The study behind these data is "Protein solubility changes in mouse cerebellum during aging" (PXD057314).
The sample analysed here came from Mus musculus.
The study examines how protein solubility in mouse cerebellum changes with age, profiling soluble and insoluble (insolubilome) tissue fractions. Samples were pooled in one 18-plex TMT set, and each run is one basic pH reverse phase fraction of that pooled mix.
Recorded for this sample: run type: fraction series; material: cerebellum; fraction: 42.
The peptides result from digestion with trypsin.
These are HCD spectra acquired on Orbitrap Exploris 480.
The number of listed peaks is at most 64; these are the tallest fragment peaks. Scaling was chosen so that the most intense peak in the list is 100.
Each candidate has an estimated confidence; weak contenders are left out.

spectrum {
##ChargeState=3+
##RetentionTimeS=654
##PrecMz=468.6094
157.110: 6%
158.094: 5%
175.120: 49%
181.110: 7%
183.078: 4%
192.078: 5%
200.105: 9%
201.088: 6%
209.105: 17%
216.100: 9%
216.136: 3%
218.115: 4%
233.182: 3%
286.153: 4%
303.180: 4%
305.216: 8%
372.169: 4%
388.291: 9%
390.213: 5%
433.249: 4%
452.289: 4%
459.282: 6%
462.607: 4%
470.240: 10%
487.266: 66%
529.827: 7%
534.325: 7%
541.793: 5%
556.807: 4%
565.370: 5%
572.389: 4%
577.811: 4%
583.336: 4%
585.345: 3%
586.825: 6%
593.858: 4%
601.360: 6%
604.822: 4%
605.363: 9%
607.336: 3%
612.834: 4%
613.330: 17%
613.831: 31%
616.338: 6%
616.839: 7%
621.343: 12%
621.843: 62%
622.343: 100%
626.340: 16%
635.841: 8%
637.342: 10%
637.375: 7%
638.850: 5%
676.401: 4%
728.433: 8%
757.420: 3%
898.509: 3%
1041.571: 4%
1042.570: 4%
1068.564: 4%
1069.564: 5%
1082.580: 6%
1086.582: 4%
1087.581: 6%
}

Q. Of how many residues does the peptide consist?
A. 9 residues long.

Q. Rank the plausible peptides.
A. (ac)-ASQK(tmtpro)RPSQR
Certainty: 99%
Other possibilities: none close

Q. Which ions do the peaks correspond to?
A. y1-H2O = 157.110, y1-NH3 = 158.094, y1 = 175.120, b2-H2O = 183.078, b2 = 201.088, y2-NH3 = 286.153, y2 = 303.180, intact tag = 305.216, y3 = 390.213, b5^2 = 459.282, parent-H2O^3 = 462.607, y4-NH3 = 470.240, y4 = 487.266, y6-NH3^2 = 529.827, y7-NH3^2 = 593.858, y5-NH3 = 626.340, y8-NH3^2 = 637.375